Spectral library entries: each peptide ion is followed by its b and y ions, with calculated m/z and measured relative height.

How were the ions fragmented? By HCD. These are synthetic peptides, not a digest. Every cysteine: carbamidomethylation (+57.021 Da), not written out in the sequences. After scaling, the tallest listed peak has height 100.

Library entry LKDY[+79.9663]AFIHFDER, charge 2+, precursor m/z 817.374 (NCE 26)
175.1190 [24] [y1+]
242.1863 [8] [b2+]
304.1616 [100] [y2+]
419.1885 [9] [y3+]
566.2569 [28] [y4+]
600.2429 [5] [b4+]
671.2800 [17] [b5+]
696.7847 [52] [y10++]
703.3158 [59] [y5+]
760.8322 [30] [y11++]
816.3999 [25] [y6+]
818.3484 [23] [b6+]
931.4325 [44] [b7+]
963.4683 [19] [y7+]
1034.5054 [7] [y8+]
1068.4915 [20] [b8+]
1215.5598 [9] [b9+]
1277.5350 [17] [y9+]
1330.5868 [57] [b10+]
1392.5620 [16] [y10+]

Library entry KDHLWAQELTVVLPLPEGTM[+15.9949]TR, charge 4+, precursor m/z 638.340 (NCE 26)
175.1190 [3] [y1+]
404.1869 [100] [y7++]
474.2576 [3] [b12+++]
504.7485 [2] [b8++]
509.2553 [12] [y9++]
511.9523 [2] [b13+++]
544.3032 [5] [b14+++]
561.2905 [4] [b9++]
581.2712 [12] [y5+]
611.8144 [10] [b10++]
661.3486 [30] [b11++]
680.3515 [3] [b5+]
710.3138 [8] [y6+]
710.8828 [75] [b12++]
767.4248 [65] [b13++]
807.3665 [85] [y7+]
815.9512 [17] [b14++]
872.4932 [12] [b15++]
920.4506 [3] [y8+]
1008.4897 [2] [b8+]
1017.5034 [13] [y9+]
1121.5739 [2] [b9+]
1321.6899 [2] [b11+]
1420.7583 [2] [b12+]

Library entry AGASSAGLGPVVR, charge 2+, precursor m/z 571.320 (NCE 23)
129.0659 [4] [b2+]
175.1190 [8] [y1+]
200.1030 [12] [b3+]
274.1874 [5] [y2+]
287.1350 [16] [b4+]
374.1670 [10] [b5+]
384.7400 [1] [y8++]
428.2560 [1] [y9++]
445.2041 [21] [b6+]
470.3085 [26] [y4+]
471.7720 [9] [y10++]
502.2256 [6] [b7+]
507.2906 [7] [y11++]
527.3300 [95] [y5+]
535.8013 [4] [y12++]
615.3097 [23] [b8+]
640.4141 [20] [y6+]
672.3311 [9] [b9+]
697.4355 [100] [y7+]
768.4727 [43] [y8+]
855.5047 [34] [y9+]
868.4523 [2] [b11+]
942.5367 [15] [y10+]
967.5208 [4] [b12+]